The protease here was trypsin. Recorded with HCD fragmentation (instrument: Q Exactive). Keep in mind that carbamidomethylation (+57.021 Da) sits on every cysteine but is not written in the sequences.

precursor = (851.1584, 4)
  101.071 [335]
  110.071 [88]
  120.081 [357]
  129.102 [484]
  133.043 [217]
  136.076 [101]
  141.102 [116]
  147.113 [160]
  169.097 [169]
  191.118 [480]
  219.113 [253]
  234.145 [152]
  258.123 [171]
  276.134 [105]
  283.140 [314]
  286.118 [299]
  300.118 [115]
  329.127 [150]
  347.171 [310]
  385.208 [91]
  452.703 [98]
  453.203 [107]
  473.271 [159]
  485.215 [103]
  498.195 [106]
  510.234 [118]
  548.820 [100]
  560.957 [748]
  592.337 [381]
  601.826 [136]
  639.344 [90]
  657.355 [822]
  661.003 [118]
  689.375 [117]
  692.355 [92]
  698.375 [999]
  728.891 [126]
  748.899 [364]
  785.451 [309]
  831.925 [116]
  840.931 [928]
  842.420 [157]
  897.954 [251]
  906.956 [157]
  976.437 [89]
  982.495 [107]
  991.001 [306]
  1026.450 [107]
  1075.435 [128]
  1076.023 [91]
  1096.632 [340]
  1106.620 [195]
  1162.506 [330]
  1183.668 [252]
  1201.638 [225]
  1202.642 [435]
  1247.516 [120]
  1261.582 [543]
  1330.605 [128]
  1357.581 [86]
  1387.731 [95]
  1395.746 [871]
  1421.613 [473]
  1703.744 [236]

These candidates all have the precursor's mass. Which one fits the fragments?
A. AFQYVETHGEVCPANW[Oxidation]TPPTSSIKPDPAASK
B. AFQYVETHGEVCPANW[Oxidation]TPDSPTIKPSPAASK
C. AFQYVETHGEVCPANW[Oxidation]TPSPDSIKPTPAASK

Choose B, AFQYVETHGEVCPANW[Oxidation]TPDSPTIKPSPAASK.

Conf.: 90%
Annotation: imm(Q) (101.071), imm(H) (110.071), imm(F) (120.081), y1-H2O (129.102), imm(C(cam)) (133.043), imm(Y) (136.076), int(PA-CO) (141.102), y1 (147.113), int(PA) (169.097), a2 (191.118), b2 (219.113), y2 (234.145), int(FQ) (276.134), int(PAN) (283.140), int(PDS) (300.118), int(CPA) (329.127), b3 (347.171), y5 (473.271), int(PANW[Oxidation]) (485.215), b4 (510.234), y11++ (548.820), y12++ (592.337), y7-H2O (639.344), y7 (657.355), y19+++ (661.003), y14-H2O++ (689.375), y14++ (698.375), y15++ (748.899), y8 (785.451), y16-H2O++ (840.931), y17-H2O++ (897.954), y17++ (906.956), y19-NH3++ (982.495), y19++ (991.001), y11 (1096.632), b10 (1162.506), y12 (1183.668), b11 (1261.582), y14 (1395.746), b12 (1421.613), b15 (1703.744)